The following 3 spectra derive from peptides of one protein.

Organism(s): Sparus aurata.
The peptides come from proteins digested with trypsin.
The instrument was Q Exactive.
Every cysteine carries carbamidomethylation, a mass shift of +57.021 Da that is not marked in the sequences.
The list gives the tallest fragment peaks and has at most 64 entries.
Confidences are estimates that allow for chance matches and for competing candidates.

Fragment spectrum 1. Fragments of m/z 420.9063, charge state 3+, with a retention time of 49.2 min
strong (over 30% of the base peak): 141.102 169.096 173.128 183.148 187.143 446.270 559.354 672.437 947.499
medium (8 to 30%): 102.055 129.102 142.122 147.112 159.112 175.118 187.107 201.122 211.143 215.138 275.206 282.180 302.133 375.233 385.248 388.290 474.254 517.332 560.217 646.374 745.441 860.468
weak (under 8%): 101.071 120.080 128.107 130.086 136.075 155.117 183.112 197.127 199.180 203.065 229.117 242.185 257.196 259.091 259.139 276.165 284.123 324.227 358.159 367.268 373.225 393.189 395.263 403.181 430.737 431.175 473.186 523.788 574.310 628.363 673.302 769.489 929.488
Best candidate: ITVSDVEEIKK
Conf.: 0.99
Fragment matches: 147.112 = y1+ +K; 275.206 = y2+ +K; 388.290 = y3+ +I; 517.332 = y4+ +E; 646.374 = y5+ +E; 745.441 = y6+ +V; 373.225 = y6++; 860.468 = y7+ +D; 430.737 = y7++; 947.499 = y8+ +S; 474.254 = y8++; 523.788 = y9++ +V; 574.310 = y10++ +T; 215.138 = b2+ +IT; 129.102 = y1-H2O+; 130.086 = y1-NH3+; 257.196 = y2-H2O+; 628.363 = y5-H2O+; 929.488 = y8-H2O+; 197.127 = b2-H2O+; 187.143 = a2+; 284.123 = int VSD-H2O; 302.133 = int VSD; 358.159 = int VEE; 403.181 = int TVSD; 431.175 = int SDVE; 473.186 = int DVEE; 102.055 = imm. E
Looks chimeric with: APIIAVTR, 2+, precursor 420.77. Ions: 169.096 = b2+; 175.118 = y1+; 276.165 = y2+; 282.180 = b3+; 375.233 = y3+; 395.263 = b4+; 446.270 = y4+; 559.354 = y5+; 672.437 = y6+; 769.489 = y7+

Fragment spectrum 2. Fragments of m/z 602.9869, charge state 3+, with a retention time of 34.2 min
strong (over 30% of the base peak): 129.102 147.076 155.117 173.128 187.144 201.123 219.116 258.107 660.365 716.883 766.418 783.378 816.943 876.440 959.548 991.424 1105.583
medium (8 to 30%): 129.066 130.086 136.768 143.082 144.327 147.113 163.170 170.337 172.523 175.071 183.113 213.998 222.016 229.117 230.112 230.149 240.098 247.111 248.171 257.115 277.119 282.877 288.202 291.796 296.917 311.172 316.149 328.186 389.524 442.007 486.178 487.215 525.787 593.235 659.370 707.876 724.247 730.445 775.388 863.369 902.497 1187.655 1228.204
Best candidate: SSTVDLVTKTDERVEK
Conf.: 0.99
Fragment matches: 147.113 = y1+ +K; 660.365 = y5+; 775.388 = y6+ +D; 876.440 = y7+ +T; 1105.583 = y9+ +TK; 659.370 = y11++ +LV; 716.883 = y12++ +D; 766.418 = y13++ +V; 816.943 = y14++ +T; 175.071 = b2+ +SS; 129.102 = y1-H2O+; 130.086 = y1-NH3+; 707.876 = y12-H2O++; 258.107 = b3-H2O+; 147.076 = a2+; 316.149 = int TVD; 328.186 = int VDL

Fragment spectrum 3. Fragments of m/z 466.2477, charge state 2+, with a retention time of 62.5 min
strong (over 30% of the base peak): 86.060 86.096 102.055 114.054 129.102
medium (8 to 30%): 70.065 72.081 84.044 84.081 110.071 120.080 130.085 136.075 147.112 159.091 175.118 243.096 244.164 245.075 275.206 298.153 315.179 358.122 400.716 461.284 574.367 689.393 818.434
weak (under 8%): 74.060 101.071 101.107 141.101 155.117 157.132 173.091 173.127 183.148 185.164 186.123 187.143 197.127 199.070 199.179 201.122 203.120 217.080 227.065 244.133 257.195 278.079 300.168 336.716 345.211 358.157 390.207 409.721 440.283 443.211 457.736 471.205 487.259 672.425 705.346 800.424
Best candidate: [Acetyl]-AEDLWKK
Conf.: 0.99
Fragment matches: 147.112 = y1+ +K; 275.206 = y2+ +K; 461.284 = y3+ +W; 574.367 = y4+ +L; 689.393 = y5+ +D; 818.434 = y6+ +E; 409.721 = y6++; 114.054 = b1+ +[Acetyl]-A; 243.096 = b2+ +E; 358.122 = b3+ +D; 471.205 = b4+ +L; 129.102 = y1-H2O+; 130.085 = y1-NH3+; 257.195 = y2-H2O+; 800.424 = y6-H2O+; 400.716 = y6-H2O++; 86.060 = a1+; 443.211 = a4+; 457.736 = precursor-NH3++; 217.080 = int ED-CO; 227.065 = int ED-H2O; 245.075 = int ED; 300.168 = int LW; 315.179 = int WK; 358.157 = int EDL; 84.044 = imm. E-H2O; 84.081 = imm. K-NH3; 86.096 = imm. L/I; 101.107 = imm. K; 102.055 = imm. E; 159.091 = imm. W

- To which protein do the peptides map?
  Inositol-1-monophosphatase (LOC115570187, A0A671WEN1).

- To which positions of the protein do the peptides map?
  AEDLWKK (2-8), SSTVDLVTKTDERVEK (38-53), ITVSDVEEIKK (149-159).

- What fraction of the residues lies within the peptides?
  A total of 34 of 317 residues (11%).